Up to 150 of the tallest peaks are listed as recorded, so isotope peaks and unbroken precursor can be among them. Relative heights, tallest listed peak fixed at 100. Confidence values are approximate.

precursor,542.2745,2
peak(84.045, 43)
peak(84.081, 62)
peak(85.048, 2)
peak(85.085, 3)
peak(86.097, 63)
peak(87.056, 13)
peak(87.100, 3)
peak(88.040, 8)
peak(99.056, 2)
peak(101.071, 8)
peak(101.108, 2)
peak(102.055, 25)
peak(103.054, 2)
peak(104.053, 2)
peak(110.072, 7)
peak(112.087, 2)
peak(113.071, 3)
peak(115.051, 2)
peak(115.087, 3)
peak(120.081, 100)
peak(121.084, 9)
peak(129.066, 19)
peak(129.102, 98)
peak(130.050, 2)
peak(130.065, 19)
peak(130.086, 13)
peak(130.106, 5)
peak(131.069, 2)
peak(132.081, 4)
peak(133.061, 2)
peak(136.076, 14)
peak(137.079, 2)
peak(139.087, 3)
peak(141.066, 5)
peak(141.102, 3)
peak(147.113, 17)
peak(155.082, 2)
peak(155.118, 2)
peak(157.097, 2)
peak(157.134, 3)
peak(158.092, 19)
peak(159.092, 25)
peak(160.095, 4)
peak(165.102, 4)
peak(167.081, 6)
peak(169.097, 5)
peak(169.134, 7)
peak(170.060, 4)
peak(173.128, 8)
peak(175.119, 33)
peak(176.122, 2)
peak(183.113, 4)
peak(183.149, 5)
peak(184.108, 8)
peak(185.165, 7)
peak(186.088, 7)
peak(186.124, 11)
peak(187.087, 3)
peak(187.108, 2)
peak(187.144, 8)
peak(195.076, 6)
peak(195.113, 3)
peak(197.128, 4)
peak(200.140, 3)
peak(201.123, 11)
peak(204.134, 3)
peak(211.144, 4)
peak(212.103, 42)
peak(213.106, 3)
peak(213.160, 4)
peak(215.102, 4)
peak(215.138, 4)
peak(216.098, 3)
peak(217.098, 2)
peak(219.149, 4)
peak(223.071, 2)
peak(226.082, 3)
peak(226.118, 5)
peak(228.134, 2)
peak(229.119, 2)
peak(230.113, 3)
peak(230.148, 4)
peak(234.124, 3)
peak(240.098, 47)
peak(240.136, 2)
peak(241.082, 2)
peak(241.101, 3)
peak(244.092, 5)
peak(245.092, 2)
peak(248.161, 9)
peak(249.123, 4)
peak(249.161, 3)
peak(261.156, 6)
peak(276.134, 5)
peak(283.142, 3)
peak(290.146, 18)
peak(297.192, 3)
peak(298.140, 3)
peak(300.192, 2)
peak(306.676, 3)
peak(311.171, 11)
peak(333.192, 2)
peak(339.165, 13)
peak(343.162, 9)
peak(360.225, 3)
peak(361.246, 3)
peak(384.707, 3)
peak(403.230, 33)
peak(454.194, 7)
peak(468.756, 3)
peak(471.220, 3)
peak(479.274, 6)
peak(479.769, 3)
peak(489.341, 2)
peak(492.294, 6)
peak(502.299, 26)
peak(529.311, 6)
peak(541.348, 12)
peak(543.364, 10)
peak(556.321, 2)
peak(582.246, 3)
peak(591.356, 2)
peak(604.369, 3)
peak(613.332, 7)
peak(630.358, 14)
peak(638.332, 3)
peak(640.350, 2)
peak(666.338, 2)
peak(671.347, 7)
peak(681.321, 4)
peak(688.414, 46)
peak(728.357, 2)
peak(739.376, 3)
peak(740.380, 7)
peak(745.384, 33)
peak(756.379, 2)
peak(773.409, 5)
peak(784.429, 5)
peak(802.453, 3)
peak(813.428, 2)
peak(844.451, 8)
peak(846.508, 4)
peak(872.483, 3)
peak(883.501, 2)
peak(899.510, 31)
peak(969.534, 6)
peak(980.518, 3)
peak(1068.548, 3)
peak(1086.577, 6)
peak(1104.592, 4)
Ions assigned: 175.119 [y(1)] | 290.146 [y(2)] | 403.230 [y(3)] | 502.299 [y(4)] | 630.358 [y(5)] | 745.384 [y(6)] | 844.451 [y(7)] | 240.098 [b(2)] | 339.165 [b(3)] | 454.194 [b(4)] | 582.246 [b(5)] | 681.321 [b(6)] | 158.092 [y(1)-NH3] | 613.332 [y(5)-NH3] | 306.676 [y(5)-H2O(2+)] | 728.357 [y(6)-NH3] | 223.071 [b(2)-NH3] | 84.045 [a(1)] | 212.103 [a(2)] | 311.171 [a(3)] | 343.162 [int. QVD] | 471.220 [int. QVDQ] | 86.097 [imm L/I] | 88.040 [imm D] | 101.071 [imm Q] | 112.087 [imm R-NH3] | 85.048 [a(1) isotope] | 87.100 [imm L/I isotope] | 176.122 [y(1) isotope] | 213.106 [a(2) isotope] | 241.101 [b(2) isotope]
Possible sequences: {"(-17.03)-QQVDQVLDR": "99%"}
Modifications: cyclisation to pyroglutamate on the N-terminus | Elemental formula: C45H74N14O17 | Theoretical neutral mass: 1082.5356 Da | Mass error: -1.1 ppm | Explained intensity: 34% | Bond coverage: 7 of 8 | Organism: Nematostella vectensis | Residues whose order the peaks leave open: Q1-Q2

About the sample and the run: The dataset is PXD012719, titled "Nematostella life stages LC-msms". Sample: Nematostella vectensis. Digestion was done with trypsin. Run on Q Exactive. Processing: isotope clusters collapsed and converted to charge 1; other peaks left as measured.